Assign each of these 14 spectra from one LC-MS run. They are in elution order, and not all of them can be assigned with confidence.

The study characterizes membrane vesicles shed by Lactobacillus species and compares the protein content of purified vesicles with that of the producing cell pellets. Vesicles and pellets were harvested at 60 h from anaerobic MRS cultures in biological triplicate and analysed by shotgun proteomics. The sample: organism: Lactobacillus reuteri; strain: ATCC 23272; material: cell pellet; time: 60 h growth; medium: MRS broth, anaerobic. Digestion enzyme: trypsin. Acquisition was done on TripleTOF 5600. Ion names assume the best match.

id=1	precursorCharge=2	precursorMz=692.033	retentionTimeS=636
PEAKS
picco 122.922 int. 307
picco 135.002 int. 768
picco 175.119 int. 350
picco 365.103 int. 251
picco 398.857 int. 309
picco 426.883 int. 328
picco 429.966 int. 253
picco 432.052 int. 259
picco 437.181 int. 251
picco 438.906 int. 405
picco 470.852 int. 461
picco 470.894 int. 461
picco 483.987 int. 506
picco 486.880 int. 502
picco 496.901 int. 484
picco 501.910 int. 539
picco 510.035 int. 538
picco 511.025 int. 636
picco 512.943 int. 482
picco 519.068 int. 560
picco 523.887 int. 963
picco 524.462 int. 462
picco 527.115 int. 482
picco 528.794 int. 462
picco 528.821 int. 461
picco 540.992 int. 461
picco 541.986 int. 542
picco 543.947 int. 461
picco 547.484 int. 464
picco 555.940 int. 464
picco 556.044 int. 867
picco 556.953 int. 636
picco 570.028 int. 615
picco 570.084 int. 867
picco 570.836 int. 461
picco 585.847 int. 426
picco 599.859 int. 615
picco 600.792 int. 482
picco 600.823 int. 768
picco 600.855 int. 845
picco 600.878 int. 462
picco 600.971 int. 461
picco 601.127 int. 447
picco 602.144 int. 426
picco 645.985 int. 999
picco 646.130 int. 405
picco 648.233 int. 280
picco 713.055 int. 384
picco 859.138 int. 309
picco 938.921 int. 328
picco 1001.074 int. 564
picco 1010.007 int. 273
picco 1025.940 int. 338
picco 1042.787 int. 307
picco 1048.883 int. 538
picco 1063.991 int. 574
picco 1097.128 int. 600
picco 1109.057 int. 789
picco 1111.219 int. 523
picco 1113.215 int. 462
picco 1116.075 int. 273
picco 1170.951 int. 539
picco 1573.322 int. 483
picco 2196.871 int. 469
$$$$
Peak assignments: -
Best match: none found

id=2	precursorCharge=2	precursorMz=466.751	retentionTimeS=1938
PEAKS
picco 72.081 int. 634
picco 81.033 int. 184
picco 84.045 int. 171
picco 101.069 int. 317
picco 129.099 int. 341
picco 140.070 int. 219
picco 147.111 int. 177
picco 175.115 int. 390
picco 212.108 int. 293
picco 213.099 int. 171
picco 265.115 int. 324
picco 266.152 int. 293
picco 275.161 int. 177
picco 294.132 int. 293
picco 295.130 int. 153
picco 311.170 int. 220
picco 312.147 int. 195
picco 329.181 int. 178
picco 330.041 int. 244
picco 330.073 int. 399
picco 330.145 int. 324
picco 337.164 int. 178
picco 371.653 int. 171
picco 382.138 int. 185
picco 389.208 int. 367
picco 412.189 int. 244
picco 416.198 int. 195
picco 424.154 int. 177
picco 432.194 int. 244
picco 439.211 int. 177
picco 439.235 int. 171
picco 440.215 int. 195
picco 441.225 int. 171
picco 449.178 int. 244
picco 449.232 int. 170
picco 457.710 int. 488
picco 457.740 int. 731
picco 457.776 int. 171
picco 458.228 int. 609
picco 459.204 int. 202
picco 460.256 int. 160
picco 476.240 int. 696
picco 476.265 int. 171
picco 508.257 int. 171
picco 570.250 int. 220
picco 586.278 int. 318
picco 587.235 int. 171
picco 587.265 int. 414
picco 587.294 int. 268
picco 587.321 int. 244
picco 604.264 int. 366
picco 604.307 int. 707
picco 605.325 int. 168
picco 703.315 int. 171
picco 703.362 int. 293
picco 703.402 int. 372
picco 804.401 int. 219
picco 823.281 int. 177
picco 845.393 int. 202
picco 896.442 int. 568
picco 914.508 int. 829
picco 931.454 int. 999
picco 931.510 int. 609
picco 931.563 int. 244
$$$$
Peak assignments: Imm-V (72.081), Imm-Q-17 (84.045), a1 (101.069), y1-18 (129.099), y1 (147.111), b2-18 (212.108), y2 (275.161), y5-17^2+ (294.132), b3-18 (311.170), b3-17 (312.147), b3 (329.181), y3 (389.208), b4-18 (439.235), b4-17 (440.215), precursor-18^2+ (457.740), precursor-17^2+ (458.228), y4-17 (459.204), y4 (476.240), y5-18 (586.278), y5-17 (587.265), y5 (604.307), y6 (703.362), y7 (804.401)
Best match: QTVQSNQK (confidence 0.98)

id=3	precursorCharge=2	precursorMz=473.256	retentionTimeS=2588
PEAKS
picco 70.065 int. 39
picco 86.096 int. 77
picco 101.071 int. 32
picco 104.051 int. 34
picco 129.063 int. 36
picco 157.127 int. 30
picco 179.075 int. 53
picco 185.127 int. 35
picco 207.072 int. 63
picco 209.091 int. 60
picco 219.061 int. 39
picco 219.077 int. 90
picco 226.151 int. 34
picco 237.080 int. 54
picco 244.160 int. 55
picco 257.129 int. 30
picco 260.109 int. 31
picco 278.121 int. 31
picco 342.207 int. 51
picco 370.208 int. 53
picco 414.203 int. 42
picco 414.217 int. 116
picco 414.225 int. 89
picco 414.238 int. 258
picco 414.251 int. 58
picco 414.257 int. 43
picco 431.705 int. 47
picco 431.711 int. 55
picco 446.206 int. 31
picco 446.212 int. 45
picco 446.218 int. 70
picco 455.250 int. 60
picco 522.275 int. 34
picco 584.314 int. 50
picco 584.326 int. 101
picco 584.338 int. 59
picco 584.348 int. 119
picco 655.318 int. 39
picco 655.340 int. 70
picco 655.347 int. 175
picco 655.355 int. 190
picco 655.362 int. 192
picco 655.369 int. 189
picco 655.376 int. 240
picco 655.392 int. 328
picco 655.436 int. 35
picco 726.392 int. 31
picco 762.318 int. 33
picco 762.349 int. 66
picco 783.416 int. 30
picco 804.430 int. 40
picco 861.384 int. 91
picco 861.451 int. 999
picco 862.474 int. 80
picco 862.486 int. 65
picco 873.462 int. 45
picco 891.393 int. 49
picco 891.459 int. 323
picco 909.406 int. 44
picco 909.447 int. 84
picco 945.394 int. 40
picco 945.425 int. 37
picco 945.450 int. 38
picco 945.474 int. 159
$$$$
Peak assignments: -
Best match: no reliable match

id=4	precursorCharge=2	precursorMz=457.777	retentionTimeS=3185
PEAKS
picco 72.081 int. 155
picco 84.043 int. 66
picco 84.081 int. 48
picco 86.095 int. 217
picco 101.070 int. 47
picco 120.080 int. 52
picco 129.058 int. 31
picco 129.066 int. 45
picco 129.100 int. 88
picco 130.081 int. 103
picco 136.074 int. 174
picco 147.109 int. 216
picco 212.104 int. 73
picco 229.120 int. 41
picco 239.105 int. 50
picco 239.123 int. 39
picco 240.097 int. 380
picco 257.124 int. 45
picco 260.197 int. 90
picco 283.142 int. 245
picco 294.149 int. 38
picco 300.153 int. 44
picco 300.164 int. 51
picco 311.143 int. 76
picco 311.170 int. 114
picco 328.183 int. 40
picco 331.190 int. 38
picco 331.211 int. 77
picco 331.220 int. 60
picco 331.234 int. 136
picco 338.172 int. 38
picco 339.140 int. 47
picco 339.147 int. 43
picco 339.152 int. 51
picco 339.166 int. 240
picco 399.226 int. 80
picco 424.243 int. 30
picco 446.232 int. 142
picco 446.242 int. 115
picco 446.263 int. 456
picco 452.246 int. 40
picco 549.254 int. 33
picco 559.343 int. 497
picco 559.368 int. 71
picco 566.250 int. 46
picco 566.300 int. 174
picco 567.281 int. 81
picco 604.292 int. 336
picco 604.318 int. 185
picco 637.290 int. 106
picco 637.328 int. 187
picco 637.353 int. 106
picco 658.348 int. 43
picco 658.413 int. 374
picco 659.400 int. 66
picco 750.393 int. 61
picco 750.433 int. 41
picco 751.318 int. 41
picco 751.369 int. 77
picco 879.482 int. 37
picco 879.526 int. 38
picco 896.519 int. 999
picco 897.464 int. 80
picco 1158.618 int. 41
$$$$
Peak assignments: Imm-V (72.081), Imm-Q-17 (84.043), Imm-K-17 (84.081), Imm-L/I (86.095), a1 (101.070), y1-18 (129.100), y1-17 (130.081), y1 (147.109), b2-18 (239.105), b2-17 (240.097), b2 (257.124), y2 (260.197), b3-18 (338.172), b3-17 (339.166), y4 (559.368), b5-18 (637.353), y5 (658.413), b6-18 (750.433)
Best match: QQVWIIK (confidence 0.80); something else (confidence 0.20)

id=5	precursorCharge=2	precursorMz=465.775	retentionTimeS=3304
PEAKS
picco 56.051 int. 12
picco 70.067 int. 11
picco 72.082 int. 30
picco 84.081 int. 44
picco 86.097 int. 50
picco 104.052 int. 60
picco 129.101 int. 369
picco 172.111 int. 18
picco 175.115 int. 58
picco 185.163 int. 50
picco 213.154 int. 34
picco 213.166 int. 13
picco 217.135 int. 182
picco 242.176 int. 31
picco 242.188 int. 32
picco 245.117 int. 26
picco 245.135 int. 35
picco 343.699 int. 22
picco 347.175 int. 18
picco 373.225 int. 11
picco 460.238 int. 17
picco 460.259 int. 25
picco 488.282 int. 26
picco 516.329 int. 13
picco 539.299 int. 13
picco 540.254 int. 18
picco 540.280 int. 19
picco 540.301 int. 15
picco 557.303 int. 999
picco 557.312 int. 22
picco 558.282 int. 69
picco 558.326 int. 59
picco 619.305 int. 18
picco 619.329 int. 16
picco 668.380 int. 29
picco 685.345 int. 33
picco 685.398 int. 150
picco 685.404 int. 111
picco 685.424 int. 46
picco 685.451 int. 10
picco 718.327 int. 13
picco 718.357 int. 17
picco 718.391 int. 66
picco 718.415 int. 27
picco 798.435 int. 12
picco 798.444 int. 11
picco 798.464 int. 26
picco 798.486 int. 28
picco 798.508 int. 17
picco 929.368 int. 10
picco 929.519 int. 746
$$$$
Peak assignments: Imm-V (72.082), Imm-K-17 (84.081), Imm-L/I (86.097), Imm-M (104.052), y1-18 (129.101), a2 (185.163), b2 (213.154), y5 (488.282), y6 (619.329), y7 (718.391)
Best match: IVVMGVANK (confidence 0.75); something else (confidence 0.25)

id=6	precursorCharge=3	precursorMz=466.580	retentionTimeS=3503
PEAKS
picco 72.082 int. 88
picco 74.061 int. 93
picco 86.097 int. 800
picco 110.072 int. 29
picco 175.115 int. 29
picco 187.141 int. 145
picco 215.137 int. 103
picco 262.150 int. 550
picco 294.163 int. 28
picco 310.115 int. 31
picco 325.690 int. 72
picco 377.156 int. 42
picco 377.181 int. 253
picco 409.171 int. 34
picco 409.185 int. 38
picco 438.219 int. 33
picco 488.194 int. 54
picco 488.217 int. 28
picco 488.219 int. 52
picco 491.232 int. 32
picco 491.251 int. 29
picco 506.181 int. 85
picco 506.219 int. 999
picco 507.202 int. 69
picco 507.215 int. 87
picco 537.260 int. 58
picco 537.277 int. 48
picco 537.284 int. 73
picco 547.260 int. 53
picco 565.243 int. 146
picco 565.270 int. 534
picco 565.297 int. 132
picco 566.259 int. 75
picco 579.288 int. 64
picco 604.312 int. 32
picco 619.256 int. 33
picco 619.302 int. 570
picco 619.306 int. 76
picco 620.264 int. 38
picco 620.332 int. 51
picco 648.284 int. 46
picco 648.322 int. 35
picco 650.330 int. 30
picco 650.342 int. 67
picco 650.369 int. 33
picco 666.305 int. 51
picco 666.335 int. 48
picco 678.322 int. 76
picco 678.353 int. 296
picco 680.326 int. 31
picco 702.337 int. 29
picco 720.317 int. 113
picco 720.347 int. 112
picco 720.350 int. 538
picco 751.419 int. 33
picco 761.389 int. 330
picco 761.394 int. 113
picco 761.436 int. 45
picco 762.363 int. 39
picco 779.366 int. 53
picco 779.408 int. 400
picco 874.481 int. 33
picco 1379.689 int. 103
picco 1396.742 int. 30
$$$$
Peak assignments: -
Best match: unknown

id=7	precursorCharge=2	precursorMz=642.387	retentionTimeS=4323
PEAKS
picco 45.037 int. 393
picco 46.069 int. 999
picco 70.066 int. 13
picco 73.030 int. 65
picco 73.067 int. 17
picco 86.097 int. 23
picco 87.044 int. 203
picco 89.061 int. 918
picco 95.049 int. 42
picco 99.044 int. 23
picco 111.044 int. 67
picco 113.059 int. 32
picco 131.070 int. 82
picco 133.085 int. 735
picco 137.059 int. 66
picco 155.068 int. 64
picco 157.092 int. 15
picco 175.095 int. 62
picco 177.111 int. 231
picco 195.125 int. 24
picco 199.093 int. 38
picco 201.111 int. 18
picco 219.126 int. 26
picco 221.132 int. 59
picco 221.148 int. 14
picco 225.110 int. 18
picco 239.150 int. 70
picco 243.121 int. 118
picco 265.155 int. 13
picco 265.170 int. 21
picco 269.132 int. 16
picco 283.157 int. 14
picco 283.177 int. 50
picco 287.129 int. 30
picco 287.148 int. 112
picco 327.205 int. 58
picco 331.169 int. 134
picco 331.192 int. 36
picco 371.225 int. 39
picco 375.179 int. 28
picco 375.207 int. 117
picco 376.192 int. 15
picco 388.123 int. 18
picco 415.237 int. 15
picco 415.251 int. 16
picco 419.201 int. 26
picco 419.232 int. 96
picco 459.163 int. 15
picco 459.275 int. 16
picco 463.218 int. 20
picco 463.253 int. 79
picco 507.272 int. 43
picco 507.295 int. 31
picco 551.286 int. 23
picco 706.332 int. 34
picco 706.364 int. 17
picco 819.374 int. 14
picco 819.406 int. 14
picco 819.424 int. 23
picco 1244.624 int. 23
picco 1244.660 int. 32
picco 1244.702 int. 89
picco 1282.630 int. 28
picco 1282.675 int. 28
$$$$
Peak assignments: -
Best match: no peptide assigned

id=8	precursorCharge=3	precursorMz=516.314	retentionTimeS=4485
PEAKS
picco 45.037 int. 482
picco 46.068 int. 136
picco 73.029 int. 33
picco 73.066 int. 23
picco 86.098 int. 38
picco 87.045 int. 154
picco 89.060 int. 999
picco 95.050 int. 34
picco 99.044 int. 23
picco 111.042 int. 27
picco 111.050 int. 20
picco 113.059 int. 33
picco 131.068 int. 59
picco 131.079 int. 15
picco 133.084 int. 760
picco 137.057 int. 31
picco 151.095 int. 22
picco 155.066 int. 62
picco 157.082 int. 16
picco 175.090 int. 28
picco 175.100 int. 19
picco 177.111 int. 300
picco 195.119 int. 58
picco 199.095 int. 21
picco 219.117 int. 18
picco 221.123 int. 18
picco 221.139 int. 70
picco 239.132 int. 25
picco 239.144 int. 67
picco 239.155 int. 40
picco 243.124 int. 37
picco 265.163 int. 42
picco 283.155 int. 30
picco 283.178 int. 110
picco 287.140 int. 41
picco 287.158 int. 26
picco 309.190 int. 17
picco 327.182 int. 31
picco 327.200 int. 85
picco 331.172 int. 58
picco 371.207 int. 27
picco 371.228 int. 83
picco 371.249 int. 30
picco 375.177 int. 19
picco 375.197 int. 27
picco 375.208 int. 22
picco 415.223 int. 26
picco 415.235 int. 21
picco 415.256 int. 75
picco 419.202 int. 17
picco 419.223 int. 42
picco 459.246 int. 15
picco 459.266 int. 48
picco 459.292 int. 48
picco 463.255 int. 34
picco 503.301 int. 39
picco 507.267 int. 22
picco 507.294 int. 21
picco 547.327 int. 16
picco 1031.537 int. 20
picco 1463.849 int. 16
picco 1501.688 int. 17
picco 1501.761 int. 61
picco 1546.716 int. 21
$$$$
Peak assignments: -
Best match: not identified

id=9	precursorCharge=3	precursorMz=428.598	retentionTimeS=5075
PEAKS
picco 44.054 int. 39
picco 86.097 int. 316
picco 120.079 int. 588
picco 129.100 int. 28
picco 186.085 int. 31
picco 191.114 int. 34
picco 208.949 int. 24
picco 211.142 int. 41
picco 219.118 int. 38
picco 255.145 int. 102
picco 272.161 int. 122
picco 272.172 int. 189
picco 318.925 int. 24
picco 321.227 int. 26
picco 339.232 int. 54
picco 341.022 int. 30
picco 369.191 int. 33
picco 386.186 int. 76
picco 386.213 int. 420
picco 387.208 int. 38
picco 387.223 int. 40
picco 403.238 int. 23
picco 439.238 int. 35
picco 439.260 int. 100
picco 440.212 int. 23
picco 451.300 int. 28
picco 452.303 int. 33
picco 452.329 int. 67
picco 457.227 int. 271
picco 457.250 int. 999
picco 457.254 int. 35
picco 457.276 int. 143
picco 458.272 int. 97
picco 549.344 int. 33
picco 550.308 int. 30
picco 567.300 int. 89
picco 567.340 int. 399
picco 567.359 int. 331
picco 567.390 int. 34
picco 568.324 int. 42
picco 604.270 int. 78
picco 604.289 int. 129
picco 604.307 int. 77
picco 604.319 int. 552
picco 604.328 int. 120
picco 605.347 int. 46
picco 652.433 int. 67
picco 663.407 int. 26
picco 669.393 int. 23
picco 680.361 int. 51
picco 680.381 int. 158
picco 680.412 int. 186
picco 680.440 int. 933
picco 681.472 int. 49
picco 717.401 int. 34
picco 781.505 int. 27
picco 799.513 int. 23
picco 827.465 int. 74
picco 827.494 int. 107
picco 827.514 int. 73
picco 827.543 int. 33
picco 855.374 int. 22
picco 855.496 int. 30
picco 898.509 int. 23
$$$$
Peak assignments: -
Best match: not identified

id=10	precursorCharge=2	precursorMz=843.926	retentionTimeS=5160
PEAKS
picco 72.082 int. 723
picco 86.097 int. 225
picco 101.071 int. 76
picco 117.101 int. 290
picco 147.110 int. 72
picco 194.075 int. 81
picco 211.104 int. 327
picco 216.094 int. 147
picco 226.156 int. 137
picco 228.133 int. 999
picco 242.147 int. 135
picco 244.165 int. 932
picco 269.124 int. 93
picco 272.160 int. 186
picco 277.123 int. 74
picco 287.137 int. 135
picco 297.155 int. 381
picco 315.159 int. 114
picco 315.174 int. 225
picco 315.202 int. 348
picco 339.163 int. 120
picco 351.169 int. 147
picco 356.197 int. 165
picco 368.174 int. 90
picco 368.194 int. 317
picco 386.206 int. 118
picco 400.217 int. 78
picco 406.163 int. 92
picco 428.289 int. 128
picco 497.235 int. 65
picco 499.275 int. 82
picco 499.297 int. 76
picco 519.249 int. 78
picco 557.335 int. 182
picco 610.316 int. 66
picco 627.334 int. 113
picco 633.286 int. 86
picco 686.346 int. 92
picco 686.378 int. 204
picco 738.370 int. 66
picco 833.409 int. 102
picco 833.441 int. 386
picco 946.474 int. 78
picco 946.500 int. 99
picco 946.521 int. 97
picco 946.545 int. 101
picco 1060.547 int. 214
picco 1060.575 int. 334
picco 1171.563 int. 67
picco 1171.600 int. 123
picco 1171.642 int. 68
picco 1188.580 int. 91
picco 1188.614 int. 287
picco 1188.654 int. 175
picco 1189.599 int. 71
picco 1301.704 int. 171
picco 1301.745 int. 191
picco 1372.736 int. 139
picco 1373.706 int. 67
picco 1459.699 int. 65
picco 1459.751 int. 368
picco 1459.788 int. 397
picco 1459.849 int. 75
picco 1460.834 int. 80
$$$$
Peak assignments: -
Best match: no peptide assigned

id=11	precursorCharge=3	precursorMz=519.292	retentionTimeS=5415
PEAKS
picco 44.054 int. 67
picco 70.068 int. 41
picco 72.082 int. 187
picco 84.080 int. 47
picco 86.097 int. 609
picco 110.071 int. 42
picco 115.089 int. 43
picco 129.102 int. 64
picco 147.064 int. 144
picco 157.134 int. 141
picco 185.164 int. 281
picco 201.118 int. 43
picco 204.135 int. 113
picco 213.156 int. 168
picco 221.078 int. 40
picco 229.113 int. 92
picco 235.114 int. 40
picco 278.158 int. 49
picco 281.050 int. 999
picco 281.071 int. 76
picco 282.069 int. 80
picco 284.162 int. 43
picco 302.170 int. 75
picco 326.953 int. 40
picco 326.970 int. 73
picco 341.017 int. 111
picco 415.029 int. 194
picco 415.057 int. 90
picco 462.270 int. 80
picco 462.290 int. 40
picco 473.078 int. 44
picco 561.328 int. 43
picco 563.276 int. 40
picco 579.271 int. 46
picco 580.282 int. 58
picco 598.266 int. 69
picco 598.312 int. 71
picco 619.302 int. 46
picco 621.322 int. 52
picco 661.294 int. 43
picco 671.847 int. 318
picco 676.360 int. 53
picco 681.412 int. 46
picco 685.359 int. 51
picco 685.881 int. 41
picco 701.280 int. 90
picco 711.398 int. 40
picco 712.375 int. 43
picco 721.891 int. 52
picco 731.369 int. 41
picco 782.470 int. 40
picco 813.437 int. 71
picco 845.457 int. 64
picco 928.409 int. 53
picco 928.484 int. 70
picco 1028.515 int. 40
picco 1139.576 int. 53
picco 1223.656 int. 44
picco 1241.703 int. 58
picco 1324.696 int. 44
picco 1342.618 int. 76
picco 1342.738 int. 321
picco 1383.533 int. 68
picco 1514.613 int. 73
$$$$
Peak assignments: Imm-V (72.082), Imm-K-17 (84.080), Imm-L/I (86.097), Imm-H (110.071), y1-18 (129.102), a2 (185.164), y2 (204.135), b2 (213.156), TSL-18 internal (284.162), TSL internal (302.170), y5 (563.276), y11^2+ (621.322), y12^2+ (671.847), y6 (676.360), y13-18^2+ (712.375), y7 (813.437), y8 (928.484), y11-18 (1223.656), y11 (1241.703), y12-18 (1324.696), y12 (1342.738)
Best match: LVTSLIDHLMIDGK via the M+1 peak (confidence 0.85); something else (confidence 0.15)

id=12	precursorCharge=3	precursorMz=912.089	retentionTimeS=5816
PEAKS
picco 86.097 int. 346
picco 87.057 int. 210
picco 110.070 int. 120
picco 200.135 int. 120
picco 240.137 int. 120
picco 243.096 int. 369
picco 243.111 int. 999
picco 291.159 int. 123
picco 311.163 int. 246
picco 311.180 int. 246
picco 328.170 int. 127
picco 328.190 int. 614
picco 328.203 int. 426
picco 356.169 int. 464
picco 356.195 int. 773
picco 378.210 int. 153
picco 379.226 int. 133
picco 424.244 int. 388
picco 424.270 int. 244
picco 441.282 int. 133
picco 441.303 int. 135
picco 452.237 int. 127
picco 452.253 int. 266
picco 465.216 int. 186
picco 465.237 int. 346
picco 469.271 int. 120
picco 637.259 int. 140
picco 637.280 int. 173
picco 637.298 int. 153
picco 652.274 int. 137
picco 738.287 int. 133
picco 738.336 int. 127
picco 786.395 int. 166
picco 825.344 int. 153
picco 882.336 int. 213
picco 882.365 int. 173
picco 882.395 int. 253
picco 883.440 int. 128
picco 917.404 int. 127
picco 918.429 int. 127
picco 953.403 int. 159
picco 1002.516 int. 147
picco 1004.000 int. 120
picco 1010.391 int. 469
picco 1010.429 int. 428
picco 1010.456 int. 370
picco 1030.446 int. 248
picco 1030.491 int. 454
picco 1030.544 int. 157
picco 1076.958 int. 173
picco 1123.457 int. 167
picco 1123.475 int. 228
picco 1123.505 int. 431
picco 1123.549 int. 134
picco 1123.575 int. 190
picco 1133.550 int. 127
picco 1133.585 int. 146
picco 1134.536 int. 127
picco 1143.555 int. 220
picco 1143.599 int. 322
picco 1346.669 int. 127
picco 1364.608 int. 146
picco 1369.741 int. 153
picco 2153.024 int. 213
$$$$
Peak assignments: -
Best match: unassigned

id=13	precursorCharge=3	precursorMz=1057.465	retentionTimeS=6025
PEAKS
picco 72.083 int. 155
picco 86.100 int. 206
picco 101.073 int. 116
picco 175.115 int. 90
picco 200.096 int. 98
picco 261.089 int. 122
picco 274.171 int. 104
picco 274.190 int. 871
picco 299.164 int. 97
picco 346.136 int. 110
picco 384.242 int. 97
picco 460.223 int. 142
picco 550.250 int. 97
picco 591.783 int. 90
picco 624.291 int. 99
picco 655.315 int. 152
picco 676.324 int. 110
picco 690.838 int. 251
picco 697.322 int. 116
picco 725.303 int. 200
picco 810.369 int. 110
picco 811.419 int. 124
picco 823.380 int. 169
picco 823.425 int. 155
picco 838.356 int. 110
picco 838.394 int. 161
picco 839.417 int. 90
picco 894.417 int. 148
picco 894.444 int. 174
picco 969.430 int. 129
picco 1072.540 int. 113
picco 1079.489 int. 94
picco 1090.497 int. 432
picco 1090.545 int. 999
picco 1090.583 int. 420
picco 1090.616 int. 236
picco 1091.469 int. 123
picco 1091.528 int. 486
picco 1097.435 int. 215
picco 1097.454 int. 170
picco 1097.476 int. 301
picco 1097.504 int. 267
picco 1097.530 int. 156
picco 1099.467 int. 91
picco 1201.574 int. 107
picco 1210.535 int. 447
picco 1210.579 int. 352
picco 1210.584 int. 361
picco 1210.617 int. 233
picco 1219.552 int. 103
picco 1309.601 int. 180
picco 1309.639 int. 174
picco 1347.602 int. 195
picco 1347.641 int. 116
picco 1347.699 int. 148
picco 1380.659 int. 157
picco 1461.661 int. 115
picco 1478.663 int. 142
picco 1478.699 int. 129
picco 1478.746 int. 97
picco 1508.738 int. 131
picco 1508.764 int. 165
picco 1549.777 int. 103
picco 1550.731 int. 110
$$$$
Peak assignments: -
Best match: unassigned

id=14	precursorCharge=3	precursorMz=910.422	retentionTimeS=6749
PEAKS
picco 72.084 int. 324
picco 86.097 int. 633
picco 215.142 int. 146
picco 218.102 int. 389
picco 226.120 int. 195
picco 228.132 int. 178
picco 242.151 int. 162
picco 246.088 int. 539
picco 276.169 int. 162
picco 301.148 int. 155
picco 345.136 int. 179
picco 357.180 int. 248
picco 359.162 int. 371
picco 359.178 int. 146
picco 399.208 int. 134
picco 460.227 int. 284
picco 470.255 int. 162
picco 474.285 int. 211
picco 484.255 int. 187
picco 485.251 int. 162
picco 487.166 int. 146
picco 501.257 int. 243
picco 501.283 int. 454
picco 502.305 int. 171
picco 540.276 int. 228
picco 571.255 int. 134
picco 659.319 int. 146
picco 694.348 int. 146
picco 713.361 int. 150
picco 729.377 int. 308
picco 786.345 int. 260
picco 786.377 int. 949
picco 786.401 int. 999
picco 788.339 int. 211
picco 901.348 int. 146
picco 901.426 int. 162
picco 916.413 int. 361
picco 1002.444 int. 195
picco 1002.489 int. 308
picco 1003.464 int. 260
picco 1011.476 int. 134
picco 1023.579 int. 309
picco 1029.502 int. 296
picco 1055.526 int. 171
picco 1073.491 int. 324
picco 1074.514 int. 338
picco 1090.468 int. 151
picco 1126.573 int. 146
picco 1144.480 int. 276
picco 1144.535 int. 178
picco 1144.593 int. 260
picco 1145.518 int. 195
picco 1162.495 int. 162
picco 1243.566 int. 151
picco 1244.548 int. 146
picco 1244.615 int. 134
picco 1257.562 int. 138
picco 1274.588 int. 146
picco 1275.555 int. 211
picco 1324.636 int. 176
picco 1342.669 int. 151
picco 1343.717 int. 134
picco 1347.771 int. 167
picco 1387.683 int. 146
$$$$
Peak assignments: -
Best match: no peptide assigned